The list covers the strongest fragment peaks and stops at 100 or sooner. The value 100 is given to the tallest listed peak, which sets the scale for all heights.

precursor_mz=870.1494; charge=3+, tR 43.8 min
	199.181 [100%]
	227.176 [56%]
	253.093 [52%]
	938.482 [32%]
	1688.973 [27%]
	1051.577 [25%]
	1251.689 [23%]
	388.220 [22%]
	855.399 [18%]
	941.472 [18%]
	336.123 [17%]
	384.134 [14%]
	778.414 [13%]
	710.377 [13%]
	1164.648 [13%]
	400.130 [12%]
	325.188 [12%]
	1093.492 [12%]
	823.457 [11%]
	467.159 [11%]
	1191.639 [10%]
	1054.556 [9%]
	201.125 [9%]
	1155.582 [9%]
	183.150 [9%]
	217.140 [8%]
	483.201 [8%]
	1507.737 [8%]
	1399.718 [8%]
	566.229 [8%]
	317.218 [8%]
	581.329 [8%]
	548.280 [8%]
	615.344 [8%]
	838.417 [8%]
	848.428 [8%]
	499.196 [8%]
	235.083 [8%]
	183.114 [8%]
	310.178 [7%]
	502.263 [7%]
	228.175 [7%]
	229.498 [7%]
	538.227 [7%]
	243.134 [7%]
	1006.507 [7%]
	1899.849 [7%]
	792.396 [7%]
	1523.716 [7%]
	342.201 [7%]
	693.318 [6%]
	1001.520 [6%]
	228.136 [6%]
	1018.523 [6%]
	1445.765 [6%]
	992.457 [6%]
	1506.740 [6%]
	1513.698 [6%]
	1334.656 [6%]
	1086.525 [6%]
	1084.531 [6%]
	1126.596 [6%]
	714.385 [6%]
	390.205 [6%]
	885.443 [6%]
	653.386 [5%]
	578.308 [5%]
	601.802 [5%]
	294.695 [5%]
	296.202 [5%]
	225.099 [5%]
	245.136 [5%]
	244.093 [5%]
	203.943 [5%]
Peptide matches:
#1 ILMGYDVKPINISLIDLEYTAVK (very strong, 99%)
Modified residues: none
Formula: C121H198N26O35S
Calculated mass: 2607.4234 Da
Error: +1.2 ppm
Share of listed intensity explained: 47%
Cleavages seen: 13 of 22
Neutral mass: 2607.426 Da
Fragment matches: 317.22 y3, 581.33 y5, 710.38 y6, 823.46 y7, 938.48 y8, 1051.58 y9, 1164.65 y10, 1251.69 y11, 1688.97 y15, 1191.64 y21(2+), 227.18 b2, 578.31 b5, 693.32 b6, 792.40 b7, 201.13 y4-NH3(2+), 714.39 b13-NH3(2+), 199.18 a2, 228.14 int. IN, 243.13 int. LE, 325.19 int. PIN, 336.12 int. GYD, 467.16 int. MGYD
Apparently also in the isolation window: LLDNETLYYLNPSGK [z=2] - 342.20 b3, 388.22 y4, 502.26 y5, 615.34 y6, 778.41 y7, 941.47 y8, 1054.56 y9

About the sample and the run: Experimental condition: organism: Plasmodium falciparum; strain: NF54; extract: streptavidin pull-down of biotinylated proteins; method: nanoLC-MS/MS Orbitrap Exploris 480 DDA positive mode. The protease here was trypsin. Fragmentation | HCD.